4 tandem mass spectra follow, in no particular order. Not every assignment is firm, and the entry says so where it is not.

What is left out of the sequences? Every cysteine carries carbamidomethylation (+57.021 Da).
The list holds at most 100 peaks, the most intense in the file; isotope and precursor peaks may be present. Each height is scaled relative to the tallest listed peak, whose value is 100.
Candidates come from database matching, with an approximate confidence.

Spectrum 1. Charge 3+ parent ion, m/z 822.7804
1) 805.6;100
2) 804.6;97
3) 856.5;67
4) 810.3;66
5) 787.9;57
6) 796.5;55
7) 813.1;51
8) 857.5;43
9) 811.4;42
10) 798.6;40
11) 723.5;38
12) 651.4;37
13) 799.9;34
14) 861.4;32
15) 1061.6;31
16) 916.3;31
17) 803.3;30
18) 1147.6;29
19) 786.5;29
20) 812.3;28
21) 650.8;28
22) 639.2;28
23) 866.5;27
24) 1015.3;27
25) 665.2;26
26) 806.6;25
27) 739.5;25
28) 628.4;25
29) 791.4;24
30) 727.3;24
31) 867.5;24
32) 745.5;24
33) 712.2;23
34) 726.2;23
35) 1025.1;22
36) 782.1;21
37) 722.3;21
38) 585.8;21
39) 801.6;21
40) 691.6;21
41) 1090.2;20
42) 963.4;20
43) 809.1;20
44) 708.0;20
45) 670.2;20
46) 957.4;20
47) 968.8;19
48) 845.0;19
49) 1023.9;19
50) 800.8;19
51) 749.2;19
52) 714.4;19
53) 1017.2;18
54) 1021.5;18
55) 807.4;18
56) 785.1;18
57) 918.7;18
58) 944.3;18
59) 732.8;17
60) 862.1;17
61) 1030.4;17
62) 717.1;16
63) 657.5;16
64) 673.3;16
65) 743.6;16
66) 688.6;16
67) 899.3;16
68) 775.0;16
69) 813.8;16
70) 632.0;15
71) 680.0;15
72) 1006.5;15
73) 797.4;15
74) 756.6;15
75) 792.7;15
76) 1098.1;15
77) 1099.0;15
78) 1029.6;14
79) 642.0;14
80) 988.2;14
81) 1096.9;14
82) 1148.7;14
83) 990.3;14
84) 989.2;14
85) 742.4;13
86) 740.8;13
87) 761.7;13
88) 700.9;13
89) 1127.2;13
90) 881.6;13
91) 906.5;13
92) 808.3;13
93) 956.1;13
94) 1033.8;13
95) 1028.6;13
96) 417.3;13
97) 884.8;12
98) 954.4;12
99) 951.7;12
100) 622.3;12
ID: no confident match
Neutral mass: 2465.319 Da

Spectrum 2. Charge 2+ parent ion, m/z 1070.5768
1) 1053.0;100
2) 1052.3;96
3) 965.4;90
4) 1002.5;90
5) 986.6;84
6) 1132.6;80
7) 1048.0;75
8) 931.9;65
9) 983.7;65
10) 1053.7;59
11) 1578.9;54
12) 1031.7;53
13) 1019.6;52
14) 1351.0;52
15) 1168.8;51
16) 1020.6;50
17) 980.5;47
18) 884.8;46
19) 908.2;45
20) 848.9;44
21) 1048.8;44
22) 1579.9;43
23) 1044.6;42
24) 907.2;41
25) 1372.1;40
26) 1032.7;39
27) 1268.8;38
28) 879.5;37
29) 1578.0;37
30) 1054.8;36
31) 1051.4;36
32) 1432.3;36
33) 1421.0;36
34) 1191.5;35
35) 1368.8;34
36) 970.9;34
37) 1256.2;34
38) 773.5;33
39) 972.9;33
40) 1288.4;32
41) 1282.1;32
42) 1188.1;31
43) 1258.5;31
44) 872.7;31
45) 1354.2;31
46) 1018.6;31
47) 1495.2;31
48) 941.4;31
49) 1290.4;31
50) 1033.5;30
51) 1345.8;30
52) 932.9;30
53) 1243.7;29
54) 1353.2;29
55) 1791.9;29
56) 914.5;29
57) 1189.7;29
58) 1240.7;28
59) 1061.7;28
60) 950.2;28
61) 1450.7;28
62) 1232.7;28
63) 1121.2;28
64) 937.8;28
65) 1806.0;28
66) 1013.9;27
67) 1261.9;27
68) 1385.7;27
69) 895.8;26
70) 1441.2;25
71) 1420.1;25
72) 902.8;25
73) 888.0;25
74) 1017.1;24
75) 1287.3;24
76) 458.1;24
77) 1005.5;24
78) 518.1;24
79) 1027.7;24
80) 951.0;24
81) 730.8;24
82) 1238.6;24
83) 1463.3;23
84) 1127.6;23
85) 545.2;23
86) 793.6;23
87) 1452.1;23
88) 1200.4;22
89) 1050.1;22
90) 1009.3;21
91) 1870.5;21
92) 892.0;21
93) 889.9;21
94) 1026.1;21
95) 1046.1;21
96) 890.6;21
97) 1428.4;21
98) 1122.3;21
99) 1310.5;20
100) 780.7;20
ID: NYGNISASTVLFVLDELRK via the M+1 peak
Confidence: strong
Monoisotopic mass: 2138.1372 Da | Taxon: Ceratopteris richardii | Neutral mass: 2139.139 Da (M+1 peak) | Order taken from the database: N1-I5, S6-T9, F12-V13, L14-K19
Peak assignments:
mz,ion
545.2,b5-NH3 or y4
773.5,y6
908.2,b9
1019.6,y8
1132.6,y9
1578.0,y14

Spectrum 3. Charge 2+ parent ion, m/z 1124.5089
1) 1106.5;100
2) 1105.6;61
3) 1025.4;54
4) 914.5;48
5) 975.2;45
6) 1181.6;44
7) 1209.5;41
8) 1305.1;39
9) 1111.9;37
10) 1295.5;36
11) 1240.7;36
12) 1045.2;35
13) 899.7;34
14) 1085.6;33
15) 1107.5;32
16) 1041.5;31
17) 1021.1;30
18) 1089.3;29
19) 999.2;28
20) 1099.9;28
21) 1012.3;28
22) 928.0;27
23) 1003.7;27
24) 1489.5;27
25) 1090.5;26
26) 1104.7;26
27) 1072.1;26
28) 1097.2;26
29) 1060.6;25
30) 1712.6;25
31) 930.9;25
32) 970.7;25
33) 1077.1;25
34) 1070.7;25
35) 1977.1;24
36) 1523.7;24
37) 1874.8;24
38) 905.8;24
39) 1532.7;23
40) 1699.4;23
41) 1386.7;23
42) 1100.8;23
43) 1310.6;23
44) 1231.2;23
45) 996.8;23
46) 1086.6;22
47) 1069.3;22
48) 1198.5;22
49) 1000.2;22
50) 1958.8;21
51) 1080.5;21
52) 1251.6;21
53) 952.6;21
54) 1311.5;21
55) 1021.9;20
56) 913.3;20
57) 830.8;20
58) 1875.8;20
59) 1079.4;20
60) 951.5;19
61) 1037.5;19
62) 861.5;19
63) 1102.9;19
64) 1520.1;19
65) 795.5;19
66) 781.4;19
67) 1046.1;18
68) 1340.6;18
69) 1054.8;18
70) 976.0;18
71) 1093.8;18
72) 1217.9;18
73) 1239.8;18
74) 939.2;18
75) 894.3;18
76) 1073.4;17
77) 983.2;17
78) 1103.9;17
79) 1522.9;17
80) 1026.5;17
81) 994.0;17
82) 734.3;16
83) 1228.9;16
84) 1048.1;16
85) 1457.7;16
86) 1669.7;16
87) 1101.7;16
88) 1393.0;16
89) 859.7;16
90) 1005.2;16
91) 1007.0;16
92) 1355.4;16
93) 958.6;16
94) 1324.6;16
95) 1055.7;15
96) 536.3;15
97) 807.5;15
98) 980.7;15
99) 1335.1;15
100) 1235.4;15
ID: SLSELEMFTEEGSDGVYTPR via the M+1 peak
Confidence: moderate
Neutral mass: 2247.003 Da (M+1 peak)
Peak assignments:
mz,ion
536.3,y4
807.5,y7
859.7,y15++
894.3,y8
951.5,y9
980.7,y17++
1080.5,y10
1209.5,y11
1310.6,y12
1311.5,y12 M+1
1457.7,y13
1874.8,b17
1875.8,b17 M+1

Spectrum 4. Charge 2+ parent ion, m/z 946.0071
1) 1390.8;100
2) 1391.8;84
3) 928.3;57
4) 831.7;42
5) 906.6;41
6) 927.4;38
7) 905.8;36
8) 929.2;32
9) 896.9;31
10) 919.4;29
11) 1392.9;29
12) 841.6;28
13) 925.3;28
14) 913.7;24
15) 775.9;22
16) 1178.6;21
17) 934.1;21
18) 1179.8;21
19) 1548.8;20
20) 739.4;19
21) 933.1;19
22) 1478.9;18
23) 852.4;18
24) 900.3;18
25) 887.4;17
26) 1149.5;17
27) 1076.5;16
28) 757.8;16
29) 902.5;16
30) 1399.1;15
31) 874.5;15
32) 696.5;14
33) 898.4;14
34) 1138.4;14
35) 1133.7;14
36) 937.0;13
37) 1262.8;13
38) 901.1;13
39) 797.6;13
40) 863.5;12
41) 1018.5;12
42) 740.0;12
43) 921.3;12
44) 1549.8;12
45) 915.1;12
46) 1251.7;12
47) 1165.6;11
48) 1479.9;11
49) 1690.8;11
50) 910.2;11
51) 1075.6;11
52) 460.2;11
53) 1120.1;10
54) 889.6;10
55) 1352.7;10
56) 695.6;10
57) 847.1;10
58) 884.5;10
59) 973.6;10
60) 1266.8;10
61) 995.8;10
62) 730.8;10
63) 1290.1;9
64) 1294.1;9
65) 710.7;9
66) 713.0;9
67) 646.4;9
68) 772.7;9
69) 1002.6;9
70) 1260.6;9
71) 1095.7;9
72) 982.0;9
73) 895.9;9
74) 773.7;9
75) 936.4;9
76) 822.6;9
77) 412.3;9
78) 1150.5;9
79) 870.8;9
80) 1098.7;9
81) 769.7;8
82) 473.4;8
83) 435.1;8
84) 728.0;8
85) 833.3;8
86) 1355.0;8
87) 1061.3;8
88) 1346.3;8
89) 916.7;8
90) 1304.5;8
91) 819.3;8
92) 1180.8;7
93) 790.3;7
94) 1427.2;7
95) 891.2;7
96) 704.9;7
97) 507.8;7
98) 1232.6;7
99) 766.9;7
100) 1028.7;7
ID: VEIASPDPSMTLLTFLR via the M+1 peak
Confidence: very strong
Monoisotopic mass: 1888.9968 Da | Neutral mass: 1890.000 Da (M+1 peak) | Order taken from the database: V1-E2, P6-D7, P8-M10, T11-R17
Peak assignments:
mz,ion
739.4,y13++
831.7,y15++
863.5,y7
1178.6,y10
1390.8,y12
1391.8,y12 M+1
1548.8,y14
1549.8,y14 M+1

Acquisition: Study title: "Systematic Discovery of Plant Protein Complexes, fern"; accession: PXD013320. The biological material was derived from Ceratopteris richardii. Native protein complexes of fern (Ceratopteris richardii) frond extract were separated by size exclusion chromatography to profile co-fractionating proteins. Runs are consecutive fractions of a single separation, with no treatment comparison. The proteins underwent trypsin digestion. Spectra from Orbitrap Fusion. Expect fragment mass errors of up to 0.5 m/z.